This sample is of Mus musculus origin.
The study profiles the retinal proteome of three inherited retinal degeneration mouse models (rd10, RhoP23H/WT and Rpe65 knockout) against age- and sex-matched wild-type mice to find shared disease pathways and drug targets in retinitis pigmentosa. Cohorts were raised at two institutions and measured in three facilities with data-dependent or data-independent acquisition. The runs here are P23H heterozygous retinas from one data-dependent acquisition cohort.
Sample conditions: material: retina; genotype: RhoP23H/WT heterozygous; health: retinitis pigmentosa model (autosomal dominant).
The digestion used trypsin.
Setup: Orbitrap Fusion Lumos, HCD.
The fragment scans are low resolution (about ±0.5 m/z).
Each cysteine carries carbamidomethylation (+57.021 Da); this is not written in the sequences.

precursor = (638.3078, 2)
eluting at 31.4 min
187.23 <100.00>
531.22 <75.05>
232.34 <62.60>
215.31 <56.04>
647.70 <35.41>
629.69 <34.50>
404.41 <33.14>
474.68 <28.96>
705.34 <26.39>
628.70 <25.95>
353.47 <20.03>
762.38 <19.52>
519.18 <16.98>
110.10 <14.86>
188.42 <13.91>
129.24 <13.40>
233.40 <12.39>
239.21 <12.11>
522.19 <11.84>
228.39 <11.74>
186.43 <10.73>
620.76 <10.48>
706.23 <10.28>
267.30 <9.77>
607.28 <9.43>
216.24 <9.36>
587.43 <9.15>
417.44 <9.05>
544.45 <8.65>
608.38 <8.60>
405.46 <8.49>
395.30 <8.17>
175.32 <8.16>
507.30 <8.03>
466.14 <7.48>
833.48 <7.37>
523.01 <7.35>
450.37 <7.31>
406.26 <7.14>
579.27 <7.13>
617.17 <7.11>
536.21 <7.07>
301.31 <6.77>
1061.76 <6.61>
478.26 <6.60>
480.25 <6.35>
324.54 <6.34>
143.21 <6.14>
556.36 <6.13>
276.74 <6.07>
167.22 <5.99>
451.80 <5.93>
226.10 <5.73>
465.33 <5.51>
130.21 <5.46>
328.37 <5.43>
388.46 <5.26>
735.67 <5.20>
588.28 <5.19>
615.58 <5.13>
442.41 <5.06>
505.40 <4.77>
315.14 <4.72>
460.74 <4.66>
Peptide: TIIN[Deamidated]ADKDGDGR
Match confidence: fairly confident, 85%
Mods: deamidation on N4; Monoisotopic mass: 1274.6103 Da; Error: -7.2 ppm; Matched intensity: 52%; Backbone bonds with an ion: 9 of 11; Protein's organism: Mus musculus; Residues the ladder does not order: T1-I2, G9-D10
Identified fragments: 187.23 -> a2, 531.22 -> y10²⁺, 232.34 -> y2, 215.31 -> b2, 647.70 -> y6, 629.69 -> precursor-H2O²⁺, 404.41 -> y4, 762.38 -> y7, 519.18 -> y5, 417.44 -> y8²⁺, 405.46 -> y4 M+1, 175.32 -> y1, 833.48 -> y8, 1061.76 -> y10, 324.54 -> y6²⁺, 328.37 -> b3